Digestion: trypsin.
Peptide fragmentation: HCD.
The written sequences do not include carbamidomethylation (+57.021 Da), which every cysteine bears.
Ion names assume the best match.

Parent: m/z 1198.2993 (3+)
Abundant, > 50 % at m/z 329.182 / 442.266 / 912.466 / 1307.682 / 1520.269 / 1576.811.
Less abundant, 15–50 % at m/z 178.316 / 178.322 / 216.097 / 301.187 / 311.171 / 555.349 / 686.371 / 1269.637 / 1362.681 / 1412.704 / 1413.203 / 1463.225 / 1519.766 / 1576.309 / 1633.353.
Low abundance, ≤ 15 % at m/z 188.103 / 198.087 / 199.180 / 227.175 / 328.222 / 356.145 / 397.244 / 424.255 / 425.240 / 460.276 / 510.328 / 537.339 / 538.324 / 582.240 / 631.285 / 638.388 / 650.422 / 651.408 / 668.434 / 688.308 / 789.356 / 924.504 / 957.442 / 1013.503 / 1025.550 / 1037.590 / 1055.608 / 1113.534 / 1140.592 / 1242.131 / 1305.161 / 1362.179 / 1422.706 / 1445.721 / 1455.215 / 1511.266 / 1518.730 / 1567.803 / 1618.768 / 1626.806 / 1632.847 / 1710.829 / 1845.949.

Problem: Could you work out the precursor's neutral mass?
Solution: 3591.876 Da, i.e. (m/z − 1.00728) × 3.

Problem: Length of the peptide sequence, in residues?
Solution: It has 33 residues.

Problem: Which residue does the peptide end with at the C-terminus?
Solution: Lysine [K].

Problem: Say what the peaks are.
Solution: y8 at 912.47, y28^2 M+1 at 1520.27, b4 at 442.27, b3 at 329.18, y29^2 M+1 at 1576.81, y12 at 1307.68, y27^2 at 1463.23, y6 at 686.37, y26^2 M+1 at 1413.20, b2 at 216.10, b5 at 555.35, b3-18 at 311.17, y28^2 at 1519.77, y25^2 M+1 at 1362.68, a3 at 301.19, y30^2 M+1 at 1633.35, y29^2 at 1576.31, y23^2 at 1269.64, y26^2 at 1412.70, b4-18 at 424.26, y25^2 at 1362.18, y9 at 1025.55, b10 at 1055.61, y24^2 at 1305.16, y28-17^2 at 1511.27, y15 at 1710.83, b5-18 at 537.34, b6 at 668.43, y29-17^2 at 1567.80, y13 at 1422.71, b6-17 at 651.41, internal LI at 227.18, b10-18 at 1037.59, internal EPE at 356.15, a2 at 188.10, b2-18 at 198.09, y4 at 460.28, b4-17 at 425.24, b6-18 at 650.42, b5-17 at 538.32, y30^2 at 1632.85, internal PEPEE at 582.24, internal TLI at 328.22, internal LI-28 at 199.18

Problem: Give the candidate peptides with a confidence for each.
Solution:
1. NTLILLTTNAGTELISQVCKDPANIPEPEEIAK 99%

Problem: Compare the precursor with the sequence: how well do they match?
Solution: With a calculated m/z of 1198.2975, the error comes to +1.5 ppm.